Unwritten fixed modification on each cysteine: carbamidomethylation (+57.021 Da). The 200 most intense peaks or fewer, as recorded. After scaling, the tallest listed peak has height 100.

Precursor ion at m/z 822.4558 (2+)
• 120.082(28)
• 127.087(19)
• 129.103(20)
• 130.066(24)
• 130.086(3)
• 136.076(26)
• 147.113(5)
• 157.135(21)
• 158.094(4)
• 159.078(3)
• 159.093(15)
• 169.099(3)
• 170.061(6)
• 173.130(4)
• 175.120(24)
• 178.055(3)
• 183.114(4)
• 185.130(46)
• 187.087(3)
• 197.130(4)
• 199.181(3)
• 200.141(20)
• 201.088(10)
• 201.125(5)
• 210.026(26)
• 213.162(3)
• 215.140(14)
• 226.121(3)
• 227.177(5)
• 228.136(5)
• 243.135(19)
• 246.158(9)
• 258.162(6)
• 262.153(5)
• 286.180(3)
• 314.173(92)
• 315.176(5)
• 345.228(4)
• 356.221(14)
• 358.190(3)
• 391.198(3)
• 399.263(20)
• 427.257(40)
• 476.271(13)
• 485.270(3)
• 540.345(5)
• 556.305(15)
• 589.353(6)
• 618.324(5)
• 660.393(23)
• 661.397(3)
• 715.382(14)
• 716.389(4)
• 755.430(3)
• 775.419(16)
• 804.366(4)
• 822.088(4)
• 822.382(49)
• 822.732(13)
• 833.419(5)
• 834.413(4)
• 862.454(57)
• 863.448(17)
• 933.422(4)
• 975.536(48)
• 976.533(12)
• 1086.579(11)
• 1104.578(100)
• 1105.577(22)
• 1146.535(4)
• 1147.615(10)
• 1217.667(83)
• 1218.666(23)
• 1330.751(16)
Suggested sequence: LAEIIELSDALMVAR, 99%
Modified residues: none; Explained intensity: 67%; Bonds covered: 13 of 14; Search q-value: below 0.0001; Neutral mass: 1642.897 Da
Assigned peaks:
1104.58: y10+
314.17: b3+
1217.67: y11+
862.45: y8+
975.54: y9+
185.13: b2+
427.26: b4+
175.12: y1+
1218.67: y11+ isotope
660.39: y6+
1105.58: y10+ isotope
157.14: a2+
399.26: a4+
243.14: EI internal
775.42: y7+
1330.75: y12+
356.22: EII internal
215.14: EI-CO internal
476.27: y4+
976.53: y9+ isotope
1086.58: y10-H2O+
201.09: AE internal
246.16: y2+
589.35: y5+
540.35: b5+
201.13: LS internal
227.18: II internal
315.18: b3+ isotope
158.09: y1-NH3+
173.13: LS-CO internal
345.23: y3+
183.11: LS-H2O internal
199.18: II-CO internal
661.40: y6+ isotope
286.18: a3+

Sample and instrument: Enzymatic digestion was performed using trypsin. Data were collected on Q Exactive.